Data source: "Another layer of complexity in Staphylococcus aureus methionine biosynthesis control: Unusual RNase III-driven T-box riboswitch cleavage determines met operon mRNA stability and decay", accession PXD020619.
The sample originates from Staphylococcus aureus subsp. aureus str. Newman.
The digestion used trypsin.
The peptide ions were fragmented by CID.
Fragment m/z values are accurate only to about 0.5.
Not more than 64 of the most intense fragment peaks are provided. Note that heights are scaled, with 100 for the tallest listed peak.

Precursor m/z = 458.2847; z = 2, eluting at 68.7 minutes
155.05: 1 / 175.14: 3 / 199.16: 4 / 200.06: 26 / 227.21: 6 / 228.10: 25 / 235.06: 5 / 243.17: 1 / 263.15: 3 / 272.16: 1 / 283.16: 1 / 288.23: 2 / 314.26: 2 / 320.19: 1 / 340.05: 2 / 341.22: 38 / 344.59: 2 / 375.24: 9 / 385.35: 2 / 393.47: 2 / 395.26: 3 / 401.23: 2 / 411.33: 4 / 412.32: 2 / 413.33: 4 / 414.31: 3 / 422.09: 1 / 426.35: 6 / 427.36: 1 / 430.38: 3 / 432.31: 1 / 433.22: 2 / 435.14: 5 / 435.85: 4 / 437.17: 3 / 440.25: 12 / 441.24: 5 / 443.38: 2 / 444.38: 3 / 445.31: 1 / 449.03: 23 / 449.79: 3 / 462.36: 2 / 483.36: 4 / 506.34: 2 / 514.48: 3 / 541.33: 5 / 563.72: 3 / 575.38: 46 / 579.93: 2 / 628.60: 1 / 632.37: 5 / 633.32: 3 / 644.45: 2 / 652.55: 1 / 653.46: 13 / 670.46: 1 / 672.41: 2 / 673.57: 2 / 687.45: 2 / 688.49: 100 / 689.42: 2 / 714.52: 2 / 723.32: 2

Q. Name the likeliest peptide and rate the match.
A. [+57.0215]-GLLISSIR
Assignment confidence: fairly confident
Alternative assignments: none close

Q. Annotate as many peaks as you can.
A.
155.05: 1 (?) / 175.14: 3 (y1) / 199.16: 4 (?) / 200.06: 26 (a2) / 227.21: 6 (?) / 228.10: 25 (b2) / 235.06: 5 (?) / 243.17: 1 (?) / 263.15: 3 (?) / 272.16: 1 (?) / 283.16: 1 (?) / 288.23: 2 (?) / 314.26: 2 (?) / 320.19: 1 (?) / 340.05: 2 (?) / 341.22: 38 (b3) / 344.59: 2 (?) / 375.24: 9 (y3) / 385.35: 2 (?) / 393.47: 2 (?) / 395.26: 3 (?) / 401.23: 2 (?) / 411.33: 4 (?) / 412.32: 2 (?) / 413.33: 4 (?) / 414.31: 3 (?) / 422.09: 1 (?) / 426.35: 6 (a4) / 427.36: 1 (?) / 430.38: 3 (?) / 432.31: 1 (?) / 433.22: 2 (?) / 435.14: 5 (?) / 435.85: 4 (?) / 437.17: 3 (?) / 440.25: 12 (?) / 441.24: 5 (?) / 443.38: 2 (?) / 444.38: 3 (?) / 445.31: 1 (?) / 449.03: 23 (p-H2O++) / 449.79: 3 (?) / 462.36: 2 (?) / 483.36: 4 (?) / 506.34: 2 (?) / 514.48: 3 (?) / 541.33: 5 (b5) / 563.72: 3 (?) / 575.38: 46 (y5) / 579.93: 2 (?) / 628.60: 1 (?) / 632.37: 5 (?) / 633.32: 3 (?) / 644.45: 2 (?) / 652.55: 1 (?) / 653.46: 13 (?) / 670.46: 1 (?) / 672.41: 2 (?) / 673.57: 2 (?) / 687.45: 2 (?) / 688.49: 100 (y6) / 689.42: 2 (y6 isotope) / 714.52: 2 (?) / 723.32: 2 (?)

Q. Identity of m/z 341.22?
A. The ion observed at m/z 341.22 is b3. It represents the first 3 residues (GLL), charge 1+.

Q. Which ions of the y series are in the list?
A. y1, y3, y5 and y6.